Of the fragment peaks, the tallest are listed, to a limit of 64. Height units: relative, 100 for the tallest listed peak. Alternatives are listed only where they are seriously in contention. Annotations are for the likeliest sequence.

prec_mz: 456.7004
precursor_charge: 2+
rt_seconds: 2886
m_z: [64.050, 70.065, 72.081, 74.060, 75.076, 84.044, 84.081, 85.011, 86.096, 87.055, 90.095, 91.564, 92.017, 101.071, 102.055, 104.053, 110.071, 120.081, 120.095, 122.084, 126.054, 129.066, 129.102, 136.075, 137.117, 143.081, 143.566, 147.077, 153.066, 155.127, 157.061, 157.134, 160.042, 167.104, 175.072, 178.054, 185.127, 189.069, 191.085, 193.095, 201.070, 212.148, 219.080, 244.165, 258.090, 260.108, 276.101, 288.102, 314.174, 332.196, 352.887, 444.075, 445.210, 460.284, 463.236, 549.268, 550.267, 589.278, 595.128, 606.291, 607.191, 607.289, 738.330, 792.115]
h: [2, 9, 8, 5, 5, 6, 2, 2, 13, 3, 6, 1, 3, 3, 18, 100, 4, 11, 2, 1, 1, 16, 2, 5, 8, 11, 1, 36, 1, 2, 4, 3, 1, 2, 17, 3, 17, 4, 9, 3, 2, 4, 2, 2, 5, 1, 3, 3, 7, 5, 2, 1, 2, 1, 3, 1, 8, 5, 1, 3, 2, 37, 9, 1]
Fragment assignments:
mz,ion
104.053,M immonium
607.289,y_5
147.077,a_2
175.072,b_2
185.127,y_1
120.081,F immonium
738.330,y_6
191.085,internal SM-CO
550.267,y_4
258.090,internal SMG-H2O
332.196,y_2
589.278,y_5-H2O
189.069,internal MG
157.061,b_2-H2O
276.101,internal SMG
463.236,y_3
288.102,b_3-H2O
219.080,internal SM
201.070,internal SM-H2O
ID: SSMGSMFR[Label:13C(6)15N(4)] - 0.99
Calculated mass: 911.3869 Da
Mass error: -0.7 ppm
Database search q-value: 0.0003
Source protein: Protein PRRC2B (PRRC2B, Q5JSZ5)
Organism: Homo sapiens
Order not fixed by the main ion series: none

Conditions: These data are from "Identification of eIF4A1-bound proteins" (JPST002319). Organism: Homo sapiens. SILAC labelling (light naive, heavy SBP-eIF4A1); streptavidin pulldown from lysates; pulldowns pooled; LC-MS/MS on Q Exactive. Conditions of this sample: strain: HEK293; material: cells; extract: streptavidin pulldown; silac mix: light naive cells vs heavy SBP-tagged eIF4A1-expressing cells. Enzymatic digestion was performed using trypsin. Source instrument: Q Exactive.